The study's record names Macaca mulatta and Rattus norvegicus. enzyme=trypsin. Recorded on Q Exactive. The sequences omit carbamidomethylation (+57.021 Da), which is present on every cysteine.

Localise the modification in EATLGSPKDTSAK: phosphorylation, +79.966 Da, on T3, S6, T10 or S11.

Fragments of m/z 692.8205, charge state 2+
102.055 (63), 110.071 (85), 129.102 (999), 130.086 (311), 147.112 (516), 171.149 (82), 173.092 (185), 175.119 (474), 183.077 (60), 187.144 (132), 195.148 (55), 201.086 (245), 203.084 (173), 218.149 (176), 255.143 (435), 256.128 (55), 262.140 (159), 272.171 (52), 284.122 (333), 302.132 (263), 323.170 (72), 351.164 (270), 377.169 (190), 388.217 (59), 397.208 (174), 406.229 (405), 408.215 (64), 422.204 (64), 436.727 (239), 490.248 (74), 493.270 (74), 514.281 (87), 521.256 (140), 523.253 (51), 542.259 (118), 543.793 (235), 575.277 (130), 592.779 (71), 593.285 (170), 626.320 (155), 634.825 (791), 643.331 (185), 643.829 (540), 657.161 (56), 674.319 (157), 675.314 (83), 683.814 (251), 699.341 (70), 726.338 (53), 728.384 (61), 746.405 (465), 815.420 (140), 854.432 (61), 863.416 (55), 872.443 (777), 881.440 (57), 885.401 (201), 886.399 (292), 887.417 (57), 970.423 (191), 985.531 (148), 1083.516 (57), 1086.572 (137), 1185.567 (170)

Modified at S6: EATLGS[+79.9663]PKDTSAK. S6 accounts for b(3)+ at 302.132, y(10)++ at 542.259 and y(9)+ at 970.423, which T3 cannot do. ion(s): y(4)+ at 406.229, y(5)+ at 521.256 and y(7)+ at 746.405 | fits: S6 | does not fit: T10. Take y(4)+ at 406.229, y(5)+ at 521.256 and y(7)+ at 746.405: this evidence fits S6 and not S11.

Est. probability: 99%
Fragment annotation:
- a(1)+, 102.055
- y(1)-H2O+, 129.102
- y(1)-NH3+, 130.086
- y(1)+, 147.112
- a(2)+, 173.092
- b(2)-H2O+, 183.077
- b(2)+, 201.086
- y(2)+, 218.149
- b(3)-H2O+, 284.122
- b(3)+, 302.132
- y(4)-H2O+, 388.217
- b(4)-H2O+, 397.208
- y(4)+, 406.229
- y(8)-H3PO4++, 408.215
- y(9)-H3PO4++, 436.727
- y(10)-H3PO4++, 493.270
- y(5)+, 521.256
- y(10)++, 542.259
- y(11)-H3PO4++, 543.793
- y(11)++, 592.779
- prec-H3PO4++, 643.829
- prec-H2O++, 683.814
- y(7)-H2O+, 728.384
- y(7)+, 746.405
- y(8)-H3PO4+, 815.420
- y(9)-H3PO4+, 872.443
- b(9)-H3PO4+, 881.440
- y(9)+, 970.423
- y(10)-H3PO4+, 985.531
- y(10)+, 1083.516
- y(11)-H3PO4+, 1086.572